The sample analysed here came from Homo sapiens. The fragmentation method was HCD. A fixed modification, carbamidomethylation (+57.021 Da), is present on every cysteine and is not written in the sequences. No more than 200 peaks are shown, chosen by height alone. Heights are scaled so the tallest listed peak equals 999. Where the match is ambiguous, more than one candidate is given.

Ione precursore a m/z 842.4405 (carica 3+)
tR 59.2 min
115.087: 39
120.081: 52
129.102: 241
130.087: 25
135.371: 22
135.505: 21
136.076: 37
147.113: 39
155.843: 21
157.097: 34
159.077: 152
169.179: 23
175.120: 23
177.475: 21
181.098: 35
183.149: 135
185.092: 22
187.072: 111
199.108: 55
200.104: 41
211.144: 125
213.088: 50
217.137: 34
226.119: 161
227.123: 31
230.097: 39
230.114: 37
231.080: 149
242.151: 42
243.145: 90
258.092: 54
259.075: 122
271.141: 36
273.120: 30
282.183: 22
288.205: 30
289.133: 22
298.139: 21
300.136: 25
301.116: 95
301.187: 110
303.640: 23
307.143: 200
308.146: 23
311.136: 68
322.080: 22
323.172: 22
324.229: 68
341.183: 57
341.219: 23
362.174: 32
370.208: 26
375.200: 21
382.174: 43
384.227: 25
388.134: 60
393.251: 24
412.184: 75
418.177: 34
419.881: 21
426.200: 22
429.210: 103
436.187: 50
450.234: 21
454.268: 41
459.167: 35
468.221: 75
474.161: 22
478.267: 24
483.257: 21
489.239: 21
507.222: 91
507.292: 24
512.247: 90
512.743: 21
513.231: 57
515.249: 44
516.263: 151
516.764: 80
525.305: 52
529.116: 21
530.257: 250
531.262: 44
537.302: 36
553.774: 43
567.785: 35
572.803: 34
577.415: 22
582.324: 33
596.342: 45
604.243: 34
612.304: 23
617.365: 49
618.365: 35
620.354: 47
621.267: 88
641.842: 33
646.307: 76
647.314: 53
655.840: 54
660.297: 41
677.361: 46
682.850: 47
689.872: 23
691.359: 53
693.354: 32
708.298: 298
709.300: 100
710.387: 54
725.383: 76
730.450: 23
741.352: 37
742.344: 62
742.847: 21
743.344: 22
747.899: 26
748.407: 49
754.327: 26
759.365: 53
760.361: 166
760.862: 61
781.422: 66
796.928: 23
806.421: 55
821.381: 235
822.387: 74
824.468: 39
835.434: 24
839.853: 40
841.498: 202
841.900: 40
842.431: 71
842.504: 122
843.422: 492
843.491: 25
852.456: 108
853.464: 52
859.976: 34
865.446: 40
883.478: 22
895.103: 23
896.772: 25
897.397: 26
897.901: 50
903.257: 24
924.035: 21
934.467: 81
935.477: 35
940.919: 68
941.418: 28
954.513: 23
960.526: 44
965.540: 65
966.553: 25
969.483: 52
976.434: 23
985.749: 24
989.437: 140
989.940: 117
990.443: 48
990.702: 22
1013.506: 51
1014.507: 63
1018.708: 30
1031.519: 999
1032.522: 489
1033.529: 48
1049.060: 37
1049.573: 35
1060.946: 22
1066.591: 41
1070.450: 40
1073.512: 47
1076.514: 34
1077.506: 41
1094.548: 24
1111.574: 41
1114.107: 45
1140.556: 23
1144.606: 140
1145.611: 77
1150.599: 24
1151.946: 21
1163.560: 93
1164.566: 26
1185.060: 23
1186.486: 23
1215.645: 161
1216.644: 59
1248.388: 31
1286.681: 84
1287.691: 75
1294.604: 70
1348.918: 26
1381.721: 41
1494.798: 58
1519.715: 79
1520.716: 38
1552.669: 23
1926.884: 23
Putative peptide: N(+0.98)ANKTPDKLQQAALPLLSNAECK (prob. 0.95)
Mods: deamidation on N1; Elemental formula: C107H181N31O37S; Calculated monoisotopic mass: 2524.2955 Da; Intensity explained: 53%; Bond coverage: 18 of 22; Order taken from the database: N1-A2, P6-D7, K8-Q10
Peak assignments: y1-H2O = 129.102, y1-NH3 = 130.087, y1 = 147.113, a2 = 159.077, int. TP-H2O = 181.098, int. LP-CO = 183.149, int. PD-CO = 185.092, b2 = 187.072, int. TP = 199.108, int. QA = 200.104, int. LP = 211.144, int. PD = 213.088, int. LQ = 242.151, int. NK = 243.145, int. QAA = 271.141, a3 = 273.120, int. ALP = 282.183, y2-H2O = 289.133, b3 = 301.116, y2 = 307.143, y2 isotope = 308.146, y5(2+) = 311.136, int. LPL = 324.229, int. PDK = 341.183, int. LQQ = 370.208, int. QAAL = 384.227, b4-NH3 = 412.184, y3-H2O = 418.177, b4 = 429.210, y3 = 436.187, int. PDKL = 454.268, b9-H2O(2+) = 483.257, y4 = 507.222, b5-H2O = 512.247, b5-NH3 = 513.231, y9(2+) = 516.263, y9(2+) isotope = 516.764, int. PLLSN = 525.305, b5 = 530.257, b5 isotope = 531.262, y10(2+) = 572.803, int. PDKLQ = 582.324, int. PLLSNA = 596.342, y5-NH3 = 604.243, y5 = 621.267, b12(2+) = 655.840, b13-NH3(2+) = 682.850, b13(2+) = 691.359, y6 = 708.298, y6 isotope = 709.300, int. PDKLQQ = 710.387, b7 = 742.344, b7 isotope = 743.344, b14(2+) = 747.899, y7 = 821.381, y7 isotope = 822.387, y16-H2O(2+) = 883.478, y8 = 934.467, y8 isotope = 935.477, y9-H2O = 1013.506, y9-H2O isotope = 1014.507, y9 = 1031.519, y9 isotope = 1032.522, y9 2nd isotope = 1033.529, y19(2+) = 1049.060, b10-NH3 = 1094.548, b10 = 1111.574, y10 = 1144.606, y10 isotope = 1145.611, y11 = 1215.645, y11 isotope = 1216.644, y12 = 1286.681, y12 isotope = 1287.691, b13 = 1381.721, b14 = 1494.798